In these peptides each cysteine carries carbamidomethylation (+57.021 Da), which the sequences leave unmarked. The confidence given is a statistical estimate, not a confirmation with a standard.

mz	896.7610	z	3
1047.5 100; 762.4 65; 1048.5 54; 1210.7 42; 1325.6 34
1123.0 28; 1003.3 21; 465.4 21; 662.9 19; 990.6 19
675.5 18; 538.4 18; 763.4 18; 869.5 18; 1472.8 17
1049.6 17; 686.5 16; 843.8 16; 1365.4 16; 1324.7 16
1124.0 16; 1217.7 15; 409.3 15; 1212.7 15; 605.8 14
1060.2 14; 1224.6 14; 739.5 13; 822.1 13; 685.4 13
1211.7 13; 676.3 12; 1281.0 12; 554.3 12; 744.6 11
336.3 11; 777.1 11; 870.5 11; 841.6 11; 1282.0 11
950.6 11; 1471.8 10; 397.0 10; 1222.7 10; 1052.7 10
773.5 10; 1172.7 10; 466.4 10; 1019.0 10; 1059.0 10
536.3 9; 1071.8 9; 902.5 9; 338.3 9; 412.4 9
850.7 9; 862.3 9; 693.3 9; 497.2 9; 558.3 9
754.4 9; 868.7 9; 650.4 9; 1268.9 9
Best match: KDVTGALSNPSFFNYGVESHEAYR, secure
Mods: none
Formula: C120H174N32O39
Theoretical neutral mass: 2687.2616 Da
Precursor mass error: -0.2 ppm
Cleavages seen: 14 of 23
Residues whose order the peaks leave open: D2-T4, G5-A6, S8-F12, V17-E18, Y23-R24
What each peak is:
338.3 → y2
409.3 → y3
538.4 → y4
675.5 → y5
762.4 → y6
990.6 → y8
1047.5 → y9
1210.7 → y10
1324.7 → y11
1471.8 → y12
1059.0 → y18²⁺
1123.0 → y20²⁺
1281.0 → y23²⁺
685.4 → b7
1217.7 → b12
869.5 → b9-NH3
662.9 → y11²⁺ or y17-H2O³⁺
763.4 → y6 iso1
870.5 → b9-NH3 iso1
1048.5 → y9 iso1
1211.7 → y10 iso1

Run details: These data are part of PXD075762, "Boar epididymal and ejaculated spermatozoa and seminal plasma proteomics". Origin (species): Sus scrofa domesticus. Sample details: strain: Pietrain; material: epididymal spermatozoa; health: mature fertile; fraction: gel band 14; extract: SDS extraction, SDS-PAGE in-gel tryptic digest. The sample was digested using trypsin. Peptides were fragmented with CID and the spectra were recorded on LTQ Orbitrap Velos. Fragment tolerance: 0.5 m/z.